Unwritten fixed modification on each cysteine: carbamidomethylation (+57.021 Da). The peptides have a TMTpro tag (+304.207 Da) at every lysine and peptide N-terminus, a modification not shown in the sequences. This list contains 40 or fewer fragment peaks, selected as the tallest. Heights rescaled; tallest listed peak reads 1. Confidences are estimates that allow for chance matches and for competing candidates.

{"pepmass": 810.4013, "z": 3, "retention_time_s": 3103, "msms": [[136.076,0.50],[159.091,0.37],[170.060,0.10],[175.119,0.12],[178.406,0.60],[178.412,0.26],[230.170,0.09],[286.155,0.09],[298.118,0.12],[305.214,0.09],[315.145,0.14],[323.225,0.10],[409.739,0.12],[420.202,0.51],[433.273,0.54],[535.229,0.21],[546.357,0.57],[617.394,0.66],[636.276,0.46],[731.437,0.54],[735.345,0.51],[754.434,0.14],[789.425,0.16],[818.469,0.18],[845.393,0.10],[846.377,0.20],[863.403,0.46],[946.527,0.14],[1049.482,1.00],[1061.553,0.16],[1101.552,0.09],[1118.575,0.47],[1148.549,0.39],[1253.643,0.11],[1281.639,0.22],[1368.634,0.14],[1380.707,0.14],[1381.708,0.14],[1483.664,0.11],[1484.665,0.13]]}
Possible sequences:
- QIANSQDGYVWQVTDMNR (near certain, 99%)
Molecular formula: C98[13C]7H162N28[15N]2O34S; Theoretical neutral mass: 2428.1766 Da; Mass error: +2.3 ppm; Explained intensity: 85%; Bond coverage: 16 of 17; Protein's organism: Homo sapiens; Observed mass: 2428.182 Da; Residues whose order the peaks leave open: M16-N17
Ion assignments: immonium Y 136.076 | immonium W 159.091 | y1 175.119 | VW internal 286.155 | cleaved tag 305.214 | WQ internal 315.145 | y3 420.202 | b1 433.273 | y4 535.229 | b2 546.357 | b3 617.394 | y5 636.276 | b4 731.437 | y6 735.345 | b5 818.469 | y7-H2O 845.393 | y7-NH3 846.377 | y7 863.403 | b6 946.527 | y8 1049.482 | b7 1061.553 | b8-NH3 1101.552 | b8 1118.575 | y9 1148.549 | a9 1253.643 | b9 1281.639 | y11 1368.634 | b10 1380.707 | b10 13C 1381.708 | y12 1483.664 | y12 13C 1484.665

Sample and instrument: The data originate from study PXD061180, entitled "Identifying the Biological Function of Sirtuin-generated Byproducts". The sample comes from Homo sapiens. Sample details: strain: HCT116; material: cell lysate; extract: soluble fraction after 48-58 °C heat gradient; multiplexed treatments: water control, O-acetyl-ADP-ribose, ADP-ribose, nicotinamide, NAD, AMP (1 mM each). The digestion used trypsin. Peptides were fragmented with HCD and the spectra were recorded on Orbitrap Fusion Lumos.